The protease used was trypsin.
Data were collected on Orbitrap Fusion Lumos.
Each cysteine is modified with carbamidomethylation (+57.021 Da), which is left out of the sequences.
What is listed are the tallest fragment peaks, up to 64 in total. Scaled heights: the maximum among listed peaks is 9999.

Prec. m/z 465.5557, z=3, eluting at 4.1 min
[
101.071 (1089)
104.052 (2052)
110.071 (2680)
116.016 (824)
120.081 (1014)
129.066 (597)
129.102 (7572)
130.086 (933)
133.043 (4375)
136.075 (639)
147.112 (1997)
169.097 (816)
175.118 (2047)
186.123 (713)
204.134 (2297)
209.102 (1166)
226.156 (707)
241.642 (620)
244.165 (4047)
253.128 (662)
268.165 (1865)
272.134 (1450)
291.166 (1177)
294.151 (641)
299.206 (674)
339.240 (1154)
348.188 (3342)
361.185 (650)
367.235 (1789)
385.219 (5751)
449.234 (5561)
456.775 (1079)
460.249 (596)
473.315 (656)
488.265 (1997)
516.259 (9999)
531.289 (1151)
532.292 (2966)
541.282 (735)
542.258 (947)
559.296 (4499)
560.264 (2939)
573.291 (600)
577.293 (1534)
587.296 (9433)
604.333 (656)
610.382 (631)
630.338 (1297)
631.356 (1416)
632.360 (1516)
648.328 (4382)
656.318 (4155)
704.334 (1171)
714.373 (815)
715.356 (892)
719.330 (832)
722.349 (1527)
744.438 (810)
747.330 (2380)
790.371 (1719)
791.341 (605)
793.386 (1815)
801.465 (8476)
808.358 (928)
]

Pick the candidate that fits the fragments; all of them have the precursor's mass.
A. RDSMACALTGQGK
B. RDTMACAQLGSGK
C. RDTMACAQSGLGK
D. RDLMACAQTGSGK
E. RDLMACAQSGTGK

Result: D, RDLMACAQTGSGK.

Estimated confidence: almost certain
Interpreted peaks:
147.112  y1
204.134  y2
291.166  y3
348.188  y4
449.234  y5
577.293  y6
648.328  y7
808.358  y8
272.134  b2
385.219  b3
516.259  b4
587.296  b5
294.151  b5(2+)
747.330  b6
129.102  y1-H2O
130.086  y1-NH3
186.123  y2-H2O
560.264  y6-NH3
791.341  y8-NH3
488.265  a4
719.330  a6
101.071  imm Q
104.052  imm M
133.043  imm C(cam)